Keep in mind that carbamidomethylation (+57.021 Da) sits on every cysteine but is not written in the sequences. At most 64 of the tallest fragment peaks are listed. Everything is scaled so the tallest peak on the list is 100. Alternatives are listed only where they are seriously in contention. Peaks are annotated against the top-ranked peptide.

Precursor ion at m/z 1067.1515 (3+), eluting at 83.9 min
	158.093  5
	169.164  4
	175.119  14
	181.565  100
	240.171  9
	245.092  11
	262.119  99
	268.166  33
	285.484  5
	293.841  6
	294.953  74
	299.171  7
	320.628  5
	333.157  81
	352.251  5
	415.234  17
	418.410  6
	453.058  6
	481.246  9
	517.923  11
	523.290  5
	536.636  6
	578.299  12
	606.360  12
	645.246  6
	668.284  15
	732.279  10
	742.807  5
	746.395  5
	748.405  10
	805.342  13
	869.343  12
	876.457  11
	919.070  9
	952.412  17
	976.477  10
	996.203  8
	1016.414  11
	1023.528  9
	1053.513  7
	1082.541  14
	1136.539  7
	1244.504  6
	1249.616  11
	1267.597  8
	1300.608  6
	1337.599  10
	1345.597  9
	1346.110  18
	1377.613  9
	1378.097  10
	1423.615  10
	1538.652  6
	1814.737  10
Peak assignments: 175.119 is y1, 645.246 is y4, 732.279 is y5, 869.343 is y6, 1016.414 is y7, 1244.504 is y9, 1377.613 is y20^2, 262.119 is b2, 333.157 is b3, 1023.528 is b8, 158.093 is y1-NH3, 668.284 is y5-CH4SO, 805.342 is y6-CH4SO, 952.412 is y7-CH4SO, 1423.615 is y11-CH4SO, 1814.737 is y14-CH4SO, 1345.597 is y20-CH4SO^2, 245.092 is b2-NH3, 299.171 is internal NAI, 415.234 is internal PK(ac)F, 481.246 is internal K(ac)FY, 578.299 is internal PK(ac)FY, 748.405 is internal PK(ac)FYK(ac), 876.457 is internal PK(ac)FYK(ac)Q, 1346.110 is y20-CH4SO^2 isotope
Call: FNAIPK(ac)FYK(ac)QFEDDQLDFHSYCM(ox)R 30%
Precursor neutral mass: 3198.433 Da

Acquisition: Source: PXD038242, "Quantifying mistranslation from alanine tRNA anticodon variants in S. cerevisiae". Sample source (organism): Saccharomyces cerevisiae. Experimental condition: material: cells; medium: medium lacking leucine and uracil. Enzyme: trypsin. Fragment spectra were generated by HCD and measured on Orbitrap Eclipse.